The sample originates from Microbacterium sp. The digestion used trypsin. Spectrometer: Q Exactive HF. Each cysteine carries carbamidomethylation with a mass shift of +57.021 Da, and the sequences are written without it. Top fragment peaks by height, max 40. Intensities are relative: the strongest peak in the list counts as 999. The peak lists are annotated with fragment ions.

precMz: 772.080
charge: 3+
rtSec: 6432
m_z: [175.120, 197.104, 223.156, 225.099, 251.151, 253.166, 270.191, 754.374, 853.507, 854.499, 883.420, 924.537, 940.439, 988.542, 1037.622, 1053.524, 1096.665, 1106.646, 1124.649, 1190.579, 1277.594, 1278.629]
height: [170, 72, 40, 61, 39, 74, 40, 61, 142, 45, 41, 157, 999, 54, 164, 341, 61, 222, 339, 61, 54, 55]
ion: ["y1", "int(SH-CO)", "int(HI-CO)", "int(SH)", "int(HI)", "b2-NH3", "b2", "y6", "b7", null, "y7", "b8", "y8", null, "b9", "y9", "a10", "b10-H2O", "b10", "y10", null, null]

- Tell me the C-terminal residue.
  Arginine (R).

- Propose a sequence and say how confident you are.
  LRLPIMEALSHIGEEVTSYR
Confidence: 0.99

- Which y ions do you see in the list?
  y1, y6, y7, y8, y9 and y10.